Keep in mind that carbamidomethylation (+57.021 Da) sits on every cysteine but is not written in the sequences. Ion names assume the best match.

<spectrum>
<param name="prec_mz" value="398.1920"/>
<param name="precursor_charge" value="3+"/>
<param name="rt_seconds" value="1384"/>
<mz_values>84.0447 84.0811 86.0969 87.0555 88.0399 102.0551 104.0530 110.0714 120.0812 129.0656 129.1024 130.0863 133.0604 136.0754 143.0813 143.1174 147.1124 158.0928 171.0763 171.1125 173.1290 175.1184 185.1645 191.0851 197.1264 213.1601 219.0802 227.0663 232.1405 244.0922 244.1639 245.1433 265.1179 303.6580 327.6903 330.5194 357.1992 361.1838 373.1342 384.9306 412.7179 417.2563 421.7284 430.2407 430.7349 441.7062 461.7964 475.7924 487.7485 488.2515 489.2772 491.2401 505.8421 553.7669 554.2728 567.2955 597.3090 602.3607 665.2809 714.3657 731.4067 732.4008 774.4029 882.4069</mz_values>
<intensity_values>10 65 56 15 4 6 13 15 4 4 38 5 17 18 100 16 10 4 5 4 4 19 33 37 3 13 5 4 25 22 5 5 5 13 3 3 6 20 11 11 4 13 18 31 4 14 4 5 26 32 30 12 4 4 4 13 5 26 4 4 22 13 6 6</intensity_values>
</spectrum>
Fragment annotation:
- 175.1184: y1 +R
- 232.1405: y2 +G
- 361.1838: y3 +E
- 489.2772: y4 +K
- 245.1433: y4²⁺
- 602.3607: y5 +I
- 731.4067: y6 +E
- 430.2407: y7²⁺ +Q
- 487.7485: y8²⁺ +D
- 219.0802: b2 +SM
- 158.0928: y1-NH3
- 357.1992: y6-H2O²⁺
- 191.0851: a2
- 373.1342: DQE internal
- 84.0447: Imm-E-H2O
- 84.0811: Imm-K-NH3
- 86.0969: Imm-L/I
- 88.0399: Imm-D
- 102.0551: Imm-E
- 104.0530: Imm-M
- 488.2515: y8²⁺+i
Peptide: SMDQEIKEGR
Match probability: 0.99
Other contenders: n/a
Modifications: none
Elemental formula: C47H81N15O19S
Precursor error: -1.0 ppm
Matched intensity: 47%
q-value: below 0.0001
Observed mass: 1191.554 Da

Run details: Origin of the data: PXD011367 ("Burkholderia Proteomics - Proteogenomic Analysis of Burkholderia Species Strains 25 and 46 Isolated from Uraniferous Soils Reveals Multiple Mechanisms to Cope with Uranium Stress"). Species: Burkholderia sp. H5.7(2011). Conditions of this sample: strain: SRS-46; genome: SAMN08567954; material: cells; treatment: untreated (no uranium); dose: 0 µM uranium; time: 1 day; medium: 4 M medium with 0.04% yeast extract. The protease used was trypsin. Mass spectrometer used: Q Exactive.